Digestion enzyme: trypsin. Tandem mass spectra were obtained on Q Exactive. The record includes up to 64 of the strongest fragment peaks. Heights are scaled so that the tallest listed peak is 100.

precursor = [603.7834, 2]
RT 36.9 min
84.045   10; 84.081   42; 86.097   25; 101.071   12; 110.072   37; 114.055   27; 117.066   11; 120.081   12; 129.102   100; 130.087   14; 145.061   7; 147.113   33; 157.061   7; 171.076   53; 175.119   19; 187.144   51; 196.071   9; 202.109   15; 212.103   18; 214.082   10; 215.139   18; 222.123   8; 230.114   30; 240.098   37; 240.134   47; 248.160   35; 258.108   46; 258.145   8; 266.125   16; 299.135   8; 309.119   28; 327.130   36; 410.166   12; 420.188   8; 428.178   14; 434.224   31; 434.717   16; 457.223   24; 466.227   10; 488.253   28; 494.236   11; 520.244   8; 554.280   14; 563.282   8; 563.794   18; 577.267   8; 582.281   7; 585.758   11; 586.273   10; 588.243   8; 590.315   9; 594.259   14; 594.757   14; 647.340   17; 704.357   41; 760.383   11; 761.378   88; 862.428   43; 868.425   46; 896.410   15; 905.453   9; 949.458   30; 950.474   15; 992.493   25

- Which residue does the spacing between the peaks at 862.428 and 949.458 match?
  The difference is 87.030, which corresponds to serine (S), residue mass 87.032.

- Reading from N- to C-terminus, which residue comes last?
  K, lysine.

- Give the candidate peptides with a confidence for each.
  1) [Acetyl]-AGSSTGGGGVGETK (prob. 99%)

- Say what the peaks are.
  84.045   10 E-H2O immonium; 84.081   42 K-NH3 immonium; 86.097   25 ?; 101.071   12 ?; 110.072   37 ?; 114.055   27 b(1); 117.066   11 internal-GS-CO; 120.081   12 ?; 129.102   100 y(1)-H2O; 130.087   14 y(1)-NH3; 145.061   7 internal-GS; 147.113   33 y(1); 157.061   7 ?; 171.076   53 b(2); 175.119   19 ?; 187.144   51 ?; 196.071   9 ?; 202.109   15 ?; 212.103   18 ?; 214.082   10 ?; 215.139   18 ?; 222.123   8 ?; 230.114   30 a(3); 240.098   37 b(3)-H2O; 240.134   47 ?; 248.160   35 y(2); 258.108   46 b(3); 258.145   8 ?; 266.125   16 ?; 299.135   8 ?; 309.119   28 ?; 327.130   36 b(4)-H2O; 410.166   12 ?; 420.188   8 ?; 428.178   14 b(5)-H2O; 434.224   31 y(4); 434.717   16 ?; 457.223   24 ?; 466.227   10 y(11)-H2O++; 488.253   28 ?; 494.236   11 ?; 520.244   8 ?; 554.280   14 ?; 563.282   8 ?; 563.794   18 ?; 577.267   8 ?; 582.281   7 ?; 585.758   11 ?; 586.273   10 ?; 588.243   8 ?; 590.315   9 y(6); 594.259   14 ?; 594.757   14 ?; 647.340   17 y(7); 704.357   41 y(8); 760.383   11 ?; 761.378   88 y(9); 862.428   43 y(10); 868.425   46 ?; 896.410   15 ?; 905.453   9 ?; 949.458   30 y(11); 950.474   15 ?; 992.493   25 ?

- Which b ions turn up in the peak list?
  b1, b2 and b3.